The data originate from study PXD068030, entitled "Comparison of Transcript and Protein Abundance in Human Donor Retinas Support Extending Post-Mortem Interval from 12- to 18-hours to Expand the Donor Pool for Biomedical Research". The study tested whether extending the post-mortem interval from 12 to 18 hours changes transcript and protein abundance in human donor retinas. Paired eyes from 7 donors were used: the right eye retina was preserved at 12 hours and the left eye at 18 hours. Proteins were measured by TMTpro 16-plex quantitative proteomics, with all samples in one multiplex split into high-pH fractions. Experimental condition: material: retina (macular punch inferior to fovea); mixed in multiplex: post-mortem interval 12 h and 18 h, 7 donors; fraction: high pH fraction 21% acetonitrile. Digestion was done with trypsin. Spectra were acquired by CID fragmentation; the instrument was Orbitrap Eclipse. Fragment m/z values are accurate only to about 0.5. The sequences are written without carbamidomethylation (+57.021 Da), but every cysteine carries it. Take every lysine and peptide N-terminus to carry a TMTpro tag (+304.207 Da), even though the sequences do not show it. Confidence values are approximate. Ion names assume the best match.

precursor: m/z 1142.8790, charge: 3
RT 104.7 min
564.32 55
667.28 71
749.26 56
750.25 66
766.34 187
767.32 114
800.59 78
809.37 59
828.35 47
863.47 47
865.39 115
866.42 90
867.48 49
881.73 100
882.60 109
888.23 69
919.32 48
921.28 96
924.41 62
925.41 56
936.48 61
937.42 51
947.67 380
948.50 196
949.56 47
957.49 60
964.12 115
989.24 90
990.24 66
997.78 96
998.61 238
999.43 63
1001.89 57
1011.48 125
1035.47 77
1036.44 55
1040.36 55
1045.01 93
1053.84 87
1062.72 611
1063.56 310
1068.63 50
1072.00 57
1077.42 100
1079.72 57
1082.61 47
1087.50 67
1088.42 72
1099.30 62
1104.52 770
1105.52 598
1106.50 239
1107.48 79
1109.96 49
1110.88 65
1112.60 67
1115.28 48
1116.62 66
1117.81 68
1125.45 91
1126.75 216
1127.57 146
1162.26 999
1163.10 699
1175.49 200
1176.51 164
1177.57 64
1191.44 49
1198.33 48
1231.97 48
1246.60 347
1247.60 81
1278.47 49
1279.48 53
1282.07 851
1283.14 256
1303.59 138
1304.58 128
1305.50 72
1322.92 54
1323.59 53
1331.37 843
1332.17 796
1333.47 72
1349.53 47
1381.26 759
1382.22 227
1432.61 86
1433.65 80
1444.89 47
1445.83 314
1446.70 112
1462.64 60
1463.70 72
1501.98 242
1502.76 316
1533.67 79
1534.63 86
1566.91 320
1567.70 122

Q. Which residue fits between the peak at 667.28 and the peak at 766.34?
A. Here the gap is 99.06, a match for valine (V) with its residue mass of 99.07.

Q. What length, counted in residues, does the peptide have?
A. Length: 28 residues.

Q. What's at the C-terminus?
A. Tyrosine, Y.

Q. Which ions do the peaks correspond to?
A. 564.32 = b(3), 667.28 = y(5), 750.25 = b(4), 766.34 = y(6), 767.32 = y(6) 13C, 863.47 = b(5), 865.39 = y(7), 881.73 = b(13)^2, 936.48 = y(8), 947.67 = b(14)^2, 997.78 = b(15)^2, 1035.47 = b(7), 1036.44 = b(7) 13C, 1062.72 = b(16)^2, 1087.50 = y(10)-NH3, 1104.52 = y(10), 1105.52 = y(10) 13C, 1126.75 = b(17)^2, 1162.26 = b(18)^2, 1175.49 = y(11), 1176.51 = y(11) 13C, 1278.47 = b(9), 1282.07 = b(21)^2, 1303.59 = y(12), 1304.58 = y(12) 13C, 1331.37 = b(22)^2, 1349.53 = b(10), 1432.61 = y(13), 1433.65 = y(13) 13C, 1462.64 = b(11), 1501.98 = b(25)^2, 1533.67 = y(14), 1534.63 = y(14) 13C

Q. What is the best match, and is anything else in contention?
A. GSDWLGDQDAIHYMTEQAPAAVVELENY - confident, 99%

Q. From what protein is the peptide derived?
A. Succinate dehydrogenase [ubiquinone] flavoprotein subunit, mitochondrial (SDHA, P31040), residues 129 to 156.

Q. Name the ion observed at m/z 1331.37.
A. Ion: b(22)^2. m/z: 1331.37. Corresponds to the first 22 residues (GSDWLGDQDAIHYMTEQAPAAV), charge 2+.